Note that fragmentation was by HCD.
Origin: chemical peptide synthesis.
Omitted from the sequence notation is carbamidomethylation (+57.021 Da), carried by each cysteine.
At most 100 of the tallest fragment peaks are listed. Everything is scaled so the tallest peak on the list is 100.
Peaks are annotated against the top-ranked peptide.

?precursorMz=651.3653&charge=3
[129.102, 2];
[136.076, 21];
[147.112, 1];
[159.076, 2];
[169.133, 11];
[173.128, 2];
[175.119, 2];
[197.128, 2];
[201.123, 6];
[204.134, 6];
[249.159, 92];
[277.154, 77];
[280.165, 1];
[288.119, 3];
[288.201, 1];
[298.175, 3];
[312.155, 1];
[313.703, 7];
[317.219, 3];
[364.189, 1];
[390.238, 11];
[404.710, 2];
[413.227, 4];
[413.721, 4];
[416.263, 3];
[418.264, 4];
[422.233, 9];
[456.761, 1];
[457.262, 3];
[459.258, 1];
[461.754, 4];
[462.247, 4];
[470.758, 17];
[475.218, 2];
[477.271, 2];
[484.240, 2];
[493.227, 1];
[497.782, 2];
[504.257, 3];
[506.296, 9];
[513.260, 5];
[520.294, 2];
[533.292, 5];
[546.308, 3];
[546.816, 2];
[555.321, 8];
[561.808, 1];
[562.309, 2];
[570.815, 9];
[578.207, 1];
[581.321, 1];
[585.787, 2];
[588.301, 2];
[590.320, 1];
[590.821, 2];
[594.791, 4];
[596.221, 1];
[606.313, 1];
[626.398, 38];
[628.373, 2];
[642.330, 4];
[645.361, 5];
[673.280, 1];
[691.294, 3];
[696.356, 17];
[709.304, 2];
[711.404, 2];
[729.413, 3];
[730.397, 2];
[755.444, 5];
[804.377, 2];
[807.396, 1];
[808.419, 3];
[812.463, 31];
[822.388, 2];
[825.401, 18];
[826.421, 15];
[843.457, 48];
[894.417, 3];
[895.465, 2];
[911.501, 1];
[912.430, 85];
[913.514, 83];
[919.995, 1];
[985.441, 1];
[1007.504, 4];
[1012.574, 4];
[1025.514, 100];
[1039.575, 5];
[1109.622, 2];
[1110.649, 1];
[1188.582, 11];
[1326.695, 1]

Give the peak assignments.
175.119,y1
288.201,y2
416.263,y3
626.398,y5
313.703,y5^2+
755.444,y6
812.463,y7
913.514,y8
457.262,y8^2+
1012.574,y9
1109.622,y10
555.321,y10^2+
919.995,y17^2+
201.123,b2
628.373,b6
729.413,b7
843.457,b8
422.233,b8^2+
470.758,b9^2+
1039.575,b10
520.294,b10^2+
570.815,b11^2+
1326.695,b13
497.782,y9-H2O^2+
546.308,y10-H2O^2+
911.501,y17-NH3^2+
711.404,b7-H2O
826.421,b8-NH3
413.227,b8-H2O^2+
413.721,b8-NH3^2+
461.754,b9-H2O^2+
462.247,b9-NH3^2+
561.808,b11-H2O^2+
562.309,b11-NH3^2+
590.320,b12-H2O^2+
590.821,b12-NH3^2+
173.128,a2
645.361,p-H2O^3+
280.165,int PVT-H2O
288.119,int TGE
298.175,int PVT
484.240,int PVTGE

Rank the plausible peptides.
ISAKEVTNPVTGEPIQLR
Certainty: near certain, 99%

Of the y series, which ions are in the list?
y1, y2, y3, y5, y6, y7, y8, y9, y10 and y17.

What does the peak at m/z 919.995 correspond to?
m/z 919.995 corresponds to y17^2+, i.e. the last 17 residues (SAKEVTNPVTGEPIQLR), charge 2+.